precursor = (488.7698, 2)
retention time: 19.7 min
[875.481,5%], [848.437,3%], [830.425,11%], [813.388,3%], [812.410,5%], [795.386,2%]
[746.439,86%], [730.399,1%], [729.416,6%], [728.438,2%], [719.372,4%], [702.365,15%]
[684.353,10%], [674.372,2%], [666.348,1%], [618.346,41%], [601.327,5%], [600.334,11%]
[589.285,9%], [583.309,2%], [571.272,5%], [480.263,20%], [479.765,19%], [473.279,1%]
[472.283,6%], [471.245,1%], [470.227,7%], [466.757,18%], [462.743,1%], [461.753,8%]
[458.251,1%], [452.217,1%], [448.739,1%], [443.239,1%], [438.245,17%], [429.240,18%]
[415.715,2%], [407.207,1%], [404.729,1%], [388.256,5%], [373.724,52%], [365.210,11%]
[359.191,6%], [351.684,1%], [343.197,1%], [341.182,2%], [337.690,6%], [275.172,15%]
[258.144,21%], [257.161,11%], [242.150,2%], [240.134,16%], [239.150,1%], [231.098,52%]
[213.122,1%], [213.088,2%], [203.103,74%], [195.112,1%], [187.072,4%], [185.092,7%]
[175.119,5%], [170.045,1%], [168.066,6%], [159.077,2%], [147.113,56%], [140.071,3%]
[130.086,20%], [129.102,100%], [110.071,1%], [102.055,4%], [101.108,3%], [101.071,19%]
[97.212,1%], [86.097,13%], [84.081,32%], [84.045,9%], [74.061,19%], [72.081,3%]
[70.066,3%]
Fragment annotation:
y1 +K 147.11
y2 +Q 275.17
y3 +I 388.26
y5 +ET 618.35
y6 +K 746.44
y6(2+) 373.72
y7 +E 875.48
y7(2+) 438.25
b2 +TE 231.10
b3 +K 359.19
b5 +ET 589.29
b6 +I 702.37
b6(2+) 351.68
b7 +Q 830.43
b7(2+) 415.72
y1-18 129.10
y1-17 130.09
y2-18 257.16
y2-17 258.14
y5-18 600.33
y6-18 728.44
y6-17 729.42
y6-17(2+) 365.21
y7-18(2+) 429.24
b2-18 213.09
b3-18 341.18
b4-18 470.23
b5-18 571.27
b6-18 684.35
b7-18 812.41
b7-17 813.39
b7-17(2+) 407.21
a1 74.06
a2 203.10
a6 674.37
parent-18(2+) 479.77
int. IQ 242.15
int. TIQ 343.20
imm. E-18 84.05
imm. K-17 84.08
imm. L/I 86.10
imm. Q 101.07
imm. K 101.11
imm. E 102.06
parent-18(2+) M+1 480.26
Candidates, best first:
1. TEKETIQK, probability 99%
Modifications: none
Mass error: +1.4 ppm
Matched intensity: 87%
Backbone bonds with an ion: 6 of 7
Protein match: Nucleoprotein TPR (TPR, P12270)
Protein positions: 1408-1415
Organism: Homo sapiens
Neutral mass: 975.525 Da
Order taken from the database: E4-T5

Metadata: The sample was taken from Homo sapiens. Recorded for this sample: material: glioblastoma cell line cells. Spectra were acquired by HCD fragmentation.